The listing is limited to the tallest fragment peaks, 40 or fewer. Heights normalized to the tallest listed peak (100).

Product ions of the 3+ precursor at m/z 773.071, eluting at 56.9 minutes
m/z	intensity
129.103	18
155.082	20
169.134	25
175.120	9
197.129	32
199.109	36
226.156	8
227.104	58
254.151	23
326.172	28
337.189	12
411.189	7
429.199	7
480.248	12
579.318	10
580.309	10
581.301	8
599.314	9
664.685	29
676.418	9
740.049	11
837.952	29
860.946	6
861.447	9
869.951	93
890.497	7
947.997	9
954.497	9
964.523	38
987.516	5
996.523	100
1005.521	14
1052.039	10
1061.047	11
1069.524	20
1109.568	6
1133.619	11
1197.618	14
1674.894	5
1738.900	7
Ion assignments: {"155.08": "int(PG)", "169.13": "a2", "175.12": "y1", "197.13": "b2", "199.11": "int(PT)", "227.10": "int(PE)", "254.15": "int(PGV)", "326.17": "b3", "429.20": "int(PTET)", "480.25": "b5", "579.32": "b6", "599.31": "y9 2+", "664.69": "y17 3+", "676.42": "y5", "740.05": "y19 3+", "837.95": "y14-CH4SO 2+", "860.95": "y14-H2O 2+", "861.45": "y14-NH3 2+", "869.95": "y14 2+", "890.50": "y7-CH4SO", "948.00": "y16 2+", "954.50": "y7", "964.52": "y17-CH4SO 2+", "987.52": "y17-H2O 2+", "996.52": "y17 2+", "1005.52": "y8-CH4SO", "1052.04": "y18-H2O 2+", "1061.05": "y18 2+", "1069.52": "y8", "1109.57": "y19 2+", "1133.62": "y9-CH4SO", "1197.62": "y9", "1674.89": "y14-CH4SO", "1738.90": "y14"}
Suggested sequence: VPEPGVPTETIKDMM[+15.9949]FQLLR (leaning, 65%); VPEPGVPTETIKDM[+15.9949]MFQLLR (doubtful, 35%)
Species: Homo sapiens; Neutral mass: 2316.191 Da

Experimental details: The sample material stems from Homo sapiens. Protease: trypsin. The fragments were produced by HCD.